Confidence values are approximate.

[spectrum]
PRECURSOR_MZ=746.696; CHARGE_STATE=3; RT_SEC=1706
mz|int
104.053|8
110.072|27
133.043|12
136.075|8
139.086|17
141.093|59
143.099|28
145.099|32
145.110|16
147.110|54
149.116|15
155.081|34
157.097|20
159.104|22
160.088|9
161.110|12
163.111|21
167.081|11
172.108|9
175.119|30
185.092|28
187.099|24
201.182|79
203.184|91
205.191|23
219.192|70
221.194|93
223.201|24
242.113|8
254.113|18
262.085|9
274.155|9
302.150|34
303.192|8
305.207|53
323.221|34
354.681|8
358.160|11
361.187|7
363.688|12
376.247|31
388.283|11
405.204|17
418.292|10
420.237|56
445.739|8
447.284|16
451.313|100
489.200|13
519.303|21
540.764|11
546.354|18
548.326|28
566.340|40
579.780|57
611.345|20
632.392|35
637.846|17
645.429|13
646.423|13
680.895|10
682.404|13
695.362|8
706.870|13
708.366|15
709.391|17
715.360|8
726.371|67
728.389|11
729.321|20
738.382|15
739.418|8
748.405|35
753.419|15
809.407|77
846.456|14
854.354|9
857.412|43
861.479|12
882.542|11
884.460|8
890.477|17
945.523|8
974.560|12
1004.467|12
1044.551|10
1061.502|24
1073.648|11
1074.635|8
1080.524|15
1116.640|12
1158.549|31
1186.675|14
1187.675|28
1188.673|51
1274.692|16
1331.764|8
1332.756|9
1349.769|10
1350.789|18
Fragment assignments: 451.313: y1 +K(itraq8), 566.340: y2 +D, 726.371: y3 +C(cam), 363.688: y3++, 857.412: y4 +M, 1004.467: y5 +F, 1061.502: y6 +G, 1158.549: y7 +P, 579.780: y7++, 262.085: b2 +TC(cam), 809.407: b4 +K(itraq8)D, 405.204: b4++, 1080.524: b7 +PSS, 540.764: b7++, 548.326: y2-H2O, 708.366: y3-H2O, 354.681: y3-H2O++, 242.113: SPG internal, 302.150: PGF internal, 104.053: imm(M), 133.043: imm(C(cam))
First choice: TC(cam)K(itraq8)DPSSPGFMC(cam)DK(itraq8)
Certainty: confident, 99%
Modifications: carbamidomethylation on C2, an iTRAQ 8-plex tag on K3, carbamidomethylation on C12 and an iTRAQ 8-plex tag on K14
Molecular formula: C80[13C]14H152N24[15N]2O30S3
Calculated mass: 2237.0740 Da
Bonds covered: 9 of 13
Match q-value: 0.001
Measured neutral mass: 2237.066 Da
Stretches of unproven order: T1-C2, K3-D4, P5-S7

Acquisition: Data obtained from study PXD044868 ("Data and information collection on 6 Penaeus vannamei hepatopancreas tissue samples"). Derived from Penaeus vannamei. enzyme=trypsin. Instrument for these spectra: Q Exactive HF.